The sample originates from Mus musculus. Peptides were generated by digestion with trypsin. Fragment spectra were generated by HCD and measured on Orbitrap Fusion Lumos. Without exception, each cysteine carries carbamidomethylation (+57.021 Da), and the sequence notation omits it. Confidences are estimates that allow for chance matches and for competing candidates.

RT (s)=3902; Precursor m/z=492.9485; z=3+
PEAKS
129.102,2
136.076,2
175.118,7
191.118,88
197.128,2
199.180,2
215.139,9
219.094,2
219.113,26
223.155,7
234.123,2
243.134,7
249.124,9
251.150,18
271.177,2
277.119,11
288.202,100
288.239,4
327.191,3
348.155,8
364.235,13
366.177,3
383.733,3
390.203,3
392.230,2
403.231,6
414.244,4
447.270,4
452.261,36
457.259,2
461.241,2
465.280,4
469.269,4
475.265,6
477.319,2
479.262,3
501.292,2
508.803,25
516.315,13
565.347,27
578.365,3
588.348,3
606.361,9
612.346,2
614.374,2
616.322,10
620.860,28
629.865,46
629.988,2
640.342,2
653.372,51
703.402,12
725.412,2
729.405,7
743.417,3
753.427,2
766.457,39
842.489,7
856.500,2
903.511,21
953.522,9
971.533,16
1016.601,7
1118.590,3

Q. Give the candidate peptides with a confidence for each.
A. AFEILHLHLDLR (99%)

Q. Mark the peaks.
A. y1 = 175.12, y2 = 288.20, y3 = 403.23, y4 = 516.32, y5 = 653.37, y5^2+ = 327.19, y6 = 766.46, y6^2+ = 383.73, y7 = 903.51, y7^2+ = 452.26, y8 = 1016.60, y8^2+ = 508.80, y9^2+ = 565.35, y10^2+ = 629.87, y11^2+ = 703.40, y11^3+ = 469.27, b2 = 219.11, b3 = 348.16, b4 = 461.24, y2-17 = 271.18, y10-18^2+ = 620.86, a2 = 191.12, int. EI-28 = 215.14, int. LH-28 = 223.16, int. EI = 243.13, int. FE-28 = 249.12, int. LH = 251.15, int. FE = 277.12, int. ILH = 364.24, int. HLD = 366.18, int. FEI = 390.20, int. ILHL = 477.32, int. LHLD = 479.26, int. LHLH = 501.29